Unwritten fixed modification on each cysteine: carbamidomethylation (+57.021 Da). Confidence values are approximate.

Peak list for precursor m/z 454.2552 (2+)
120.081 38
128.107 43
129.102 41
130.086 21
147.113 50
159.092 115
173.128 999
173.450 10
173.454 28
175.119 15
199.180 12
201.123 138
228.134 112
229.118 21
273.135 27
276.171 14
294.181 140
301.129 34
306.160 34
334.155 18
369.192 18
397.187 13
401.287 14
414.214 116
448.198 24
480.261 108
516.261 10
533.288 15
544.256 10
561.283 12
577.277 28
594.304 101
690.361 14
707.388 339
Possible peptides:
1. SILNWFK 0.99
Mods: none
Error: -0.5 ppm
Cleavages seen: 5 of 6
Neutral mass: 906.496 Da
Stretches of unproven order: S1-I2
Peak assignments: 120.081 -> Imm-F | 129.102 -> y(1)-H2O | 130.086 -> y(1)-NH3 | 147.113 -> y(1) | 159.092 -> Imm-W | 173.128 -> a(2) | 201.123 -> b(2) | 228.134 -> internal LN | 273.135 -> internal NW-CO | 276.171 -> y(2)-H2O | 294.181 -> y(2) | 301.129 -> internal NW | 306.160 -> internal WF-CO | 334.155 -> internal WF | 414.214 -> internal LNW | 448.198 -> internal NWF | 480.261 -> y(3) | 561.283 -> internal LNWF | 577.277 -> y(4)-NH3 | 594.304 -> y(4) | 690.361 -> y(5)-NH3 | 707.388 -> y(5)

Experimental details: Species listed for the study: Sulfurospirillum multivorans and Sulfurospirillum cavolei NBRC 109482. Cells lysed by bead mill; crude extract run briefly into SDS gel, band excised, reduced, alkylated, trypsin digested, ZipTip desalted; nano-LC C18 90 min gradient, Orbitrap Fusion DDA with HCD. Experimental condition: material: cells; extract: crude extract, short SDS gel cleanup. The proteins had been digested by trypsin. The spectra come from Orbitrap Fusion, and fragmentation was by HCD.